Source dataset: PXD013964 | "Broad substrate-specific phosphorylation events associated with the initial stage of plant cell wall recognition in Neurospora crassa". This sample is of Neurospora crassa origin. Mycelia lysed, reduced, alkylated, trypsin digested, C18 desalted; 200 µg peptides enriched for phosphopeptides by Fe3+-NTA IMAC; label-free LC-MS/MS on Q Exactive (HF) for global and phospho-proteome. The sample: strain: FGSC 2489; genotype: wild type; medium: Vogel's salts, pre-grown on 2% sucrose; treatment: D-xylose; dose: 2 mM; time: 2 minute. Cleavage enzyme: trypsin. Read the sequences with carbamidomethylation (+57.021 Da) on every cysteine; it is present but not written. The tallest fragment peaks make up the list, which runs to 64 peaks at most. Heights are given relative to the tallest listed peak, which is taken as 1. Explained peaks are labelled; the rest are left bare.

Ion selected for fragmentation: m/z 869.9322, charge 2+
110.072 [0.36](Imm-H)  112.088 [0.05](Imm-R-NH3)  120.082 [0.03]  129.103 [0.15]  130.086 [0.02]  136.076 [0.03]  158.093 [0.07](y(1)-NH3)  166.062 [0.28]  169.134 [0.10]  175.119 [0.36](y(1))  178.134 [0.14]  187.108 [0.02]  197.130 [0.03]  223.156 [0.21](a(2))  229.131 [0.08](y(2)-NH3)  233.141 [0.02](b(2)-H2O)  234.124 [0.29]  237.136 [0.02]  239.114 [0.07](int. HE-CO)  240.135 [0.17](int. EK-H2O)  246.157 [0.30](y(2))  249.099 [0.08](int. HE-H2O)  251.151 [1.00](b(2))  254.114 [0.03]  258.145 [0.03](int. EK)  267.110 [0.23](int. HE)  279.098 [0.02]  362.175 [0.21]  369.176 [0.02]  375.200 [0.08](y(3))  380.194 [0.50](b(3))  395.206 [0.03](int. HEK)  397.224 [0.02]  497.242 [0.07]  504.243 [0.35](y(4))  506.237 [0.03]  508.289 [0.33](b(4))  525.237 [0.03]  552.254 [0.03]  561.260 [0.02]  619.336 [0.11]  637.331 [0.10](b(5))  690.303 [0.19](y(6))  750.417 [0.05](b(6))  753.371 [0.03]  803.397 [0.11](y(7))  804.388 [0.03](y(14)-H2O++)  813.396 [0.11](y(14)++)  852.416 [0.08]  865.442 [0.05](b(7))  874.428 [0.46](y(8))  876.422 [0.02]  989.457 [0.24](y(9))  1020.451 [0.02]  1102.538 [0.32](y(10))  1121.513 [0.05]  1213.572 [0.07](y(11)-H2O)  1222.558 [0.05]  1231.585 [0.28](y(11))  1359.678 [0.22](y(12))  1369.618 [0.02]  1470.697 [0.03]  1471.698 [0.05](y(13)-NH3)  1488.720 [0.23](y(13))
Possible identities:
#1 LHEKELDAIADEEAR - 99%
Error: -2.0 ppm | Explained intensity: 77% | Species: Neurospora crassa | Measured neutral mass: 1737.850 Da | Order not fixed by the main ion series: A10-D11